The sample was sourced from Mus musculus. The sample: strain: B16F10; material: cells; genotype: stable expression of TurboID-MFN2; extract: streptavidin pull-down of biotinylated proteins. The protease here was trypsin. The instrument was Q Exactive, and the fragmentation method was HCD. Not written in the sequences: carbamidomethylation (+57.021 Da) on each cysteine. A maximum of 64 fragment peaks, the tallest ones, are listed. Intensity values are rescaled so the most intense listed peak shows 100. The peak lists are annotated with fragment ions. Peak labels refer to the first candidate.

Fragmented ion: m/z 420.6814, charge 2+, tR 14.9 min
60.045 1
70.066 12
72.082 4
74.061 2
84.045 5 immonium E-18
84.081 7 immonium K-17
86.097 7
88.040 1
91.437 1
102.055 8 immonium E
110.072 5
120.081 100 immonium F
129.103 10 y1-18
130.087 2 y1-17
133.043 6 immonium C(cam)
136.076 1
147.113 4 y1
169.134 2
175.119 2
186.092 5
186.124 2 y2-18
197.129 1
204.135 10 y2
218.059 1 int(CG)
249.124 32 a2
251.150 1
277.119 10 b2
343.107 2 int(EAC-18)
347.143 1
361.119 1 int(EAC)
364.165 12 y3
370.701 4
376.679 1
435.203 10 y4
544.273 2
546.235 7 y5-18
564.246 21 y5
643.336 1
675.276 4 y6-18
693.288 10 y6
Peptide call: FEEACGK 0.99
Calculated mass: 839.3484 Da
Precursor mass error: -0.1 ppm
Matched intensity: 83%
Cleavages seen: 6 of 6
Observed mass: 839.348 Da
Residues the ladder does not order: none